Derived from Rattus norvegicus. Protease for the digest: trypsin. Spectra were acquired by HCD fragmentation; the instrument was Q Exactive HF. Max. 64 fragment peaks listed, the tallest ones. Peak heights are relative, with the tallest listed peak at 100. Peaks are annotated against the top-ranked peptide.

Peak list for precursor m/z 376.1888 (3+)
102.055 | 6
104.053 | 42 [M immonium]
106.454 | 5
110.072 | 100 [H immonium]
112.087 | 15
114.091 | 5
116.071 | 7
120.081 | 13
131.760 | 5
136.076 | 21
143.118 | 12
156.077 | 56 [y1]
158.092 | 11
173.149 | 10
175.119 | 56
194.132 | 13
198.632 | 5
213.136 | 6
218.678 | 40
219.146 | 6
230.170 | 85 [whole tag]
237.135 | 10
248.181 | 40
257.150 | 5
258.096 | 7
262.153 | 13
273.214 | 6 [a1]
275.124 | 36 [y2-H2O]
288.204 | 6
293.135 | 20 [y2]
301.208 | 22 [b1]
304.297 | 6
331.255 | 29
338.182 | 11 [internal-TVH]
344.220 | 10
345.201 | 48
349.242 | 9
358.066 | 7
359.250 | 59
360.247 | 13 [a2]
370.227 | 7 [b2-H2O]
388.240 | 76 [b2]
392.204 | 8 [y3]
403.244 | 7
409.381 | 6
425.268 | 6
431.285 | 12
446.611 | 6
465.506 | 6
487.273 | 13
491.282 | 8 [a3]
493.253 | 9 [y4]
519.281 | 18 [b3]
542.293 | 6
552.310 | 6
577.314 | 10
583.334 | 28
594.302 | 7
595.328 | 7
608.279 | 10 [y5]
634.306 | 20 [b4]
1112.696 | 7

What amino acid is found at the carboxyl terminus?
Residue: histidine (H).

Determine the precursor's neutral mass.
By the relation M = (m/z − 1.00728) × 3, M is 1125.545 Da.

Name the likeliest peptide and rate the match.
1. [TMT6plex]-ASMDTVHH (99%)

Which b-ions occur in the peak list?
b1, b2, b3 and b4.

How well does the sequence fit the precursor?
That is an error of +0.5 ppm, since the calculated m/z is 376.1886.

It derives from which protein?
Peptidylglycine alpha-amidating monooxygenase (Pam, P14925), residues 101 to 108.